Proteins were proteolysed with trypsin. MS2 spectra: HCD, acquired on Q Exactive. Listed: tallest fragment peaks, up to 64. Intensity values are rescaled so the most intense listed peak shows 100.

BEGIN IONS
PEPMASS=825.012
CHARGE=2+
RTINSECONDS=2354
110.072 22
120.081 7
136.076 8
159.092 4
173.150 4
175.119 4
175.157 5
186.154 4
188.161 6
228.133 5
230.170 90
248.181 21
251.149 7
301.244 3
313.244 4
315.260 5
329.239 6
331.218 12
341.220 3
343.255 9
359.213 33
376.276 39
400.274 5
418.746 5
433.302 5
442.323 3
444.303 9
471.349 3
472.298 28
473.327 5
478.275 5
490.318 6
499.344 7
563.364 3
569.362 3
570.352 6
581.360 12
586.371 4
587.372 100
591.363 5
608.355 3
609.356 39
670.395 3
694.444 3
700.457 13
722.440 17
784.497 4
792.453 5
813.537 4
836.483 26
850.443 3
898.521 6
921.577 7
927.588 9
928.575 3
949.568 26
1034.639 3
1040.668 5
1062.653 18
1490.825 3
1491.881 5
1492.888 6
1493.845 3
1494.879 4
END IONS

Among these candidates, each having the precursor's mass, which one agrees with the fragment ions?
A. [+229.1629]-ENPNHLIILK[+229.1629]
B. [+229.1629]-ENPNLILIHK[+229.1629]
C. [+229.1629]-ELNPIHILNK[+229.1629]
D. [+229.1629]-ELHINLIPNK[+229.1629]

D, which is [+229.1629]-ELHINLIPNK[+229.1629]. How many b and y ions match? 2 for A, 2 for B, 4 for C and 15 for D.

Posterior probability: 99%
Annotation: 110.072 (immonium H) | 228.133 (int. IN) | 230.170 (tag ion) | 251.149 (int. LH) | 331.218 (a1) | 341.220 (int. INL) | 359.213 (b1) | 376.276 (y1) | 418.746 (b5++) | 444.303 (a2) | 472.298 (b2) | 478.275 (int. LHIN) | 490.318 (y2) | 569.362 (y3-H2O) | 581.360 (a3) | 587.372 (y3) | 609.356 (b3) | 694.444 (a4) | 700.457 (y4) | 722.440 (b4) | 813.537 (y5) | 836.483 (b5) | 921.577 (a6) | 927.588 (y6) | 949.568 (b6) | 1040.668 (y7) | 1062.653 (b7)